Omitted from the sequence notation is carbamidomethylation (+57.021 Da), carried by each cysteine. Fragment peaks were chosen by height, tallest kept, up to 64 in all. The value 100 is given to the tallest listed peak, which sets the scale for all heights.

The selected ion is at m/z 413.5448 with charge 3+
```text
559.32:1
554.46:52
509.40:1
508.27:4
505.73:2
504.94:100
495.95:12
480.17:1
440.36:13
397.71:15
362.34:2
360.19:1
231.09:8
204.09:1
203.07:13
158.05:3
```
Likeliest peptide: MVEGVSKGFER
Estimated confidence: very high, 99%
Modifications: none
Chemical formula: C53H87N15O17S
Calculated mass: 1237.6125 Da
Share of listed intensity explained: 91%
Bonds covered: 5 of 10
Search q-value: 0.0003
Species: Bacillus subtilis
Neutral mass: 1237.613 Da
Order not fixed by the main ion series: G4-V5, S6-K7, G8-R11
Fragment assignments: [(508.27, "y4"), (362.34, "y6 2+"), (440.36, "y8 2+"), (504.94, "y9 2+"), (554.46, "y10 2+"), (231.09, "b2"), (360.19, "b3"), (158.05, "y1-NH3"), (495.95, "y9-H2O 2+"), (203.07, "a2"), (509.40, "y4 iso1")]

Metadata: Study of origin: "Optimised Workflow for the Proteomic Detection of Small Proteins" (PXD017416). Derived from Bacillus subtilis subsp. subtilis str. 168. Recorded for this sample: strain: 168 trp+; material: cells (intracellular proteins); extract: Arg-C digest; method: LTQ Orbitrap Elite, CID. Fragment ions were generated by CID. Fragments were measured at unit resolution, so match them within 0.5 m/z.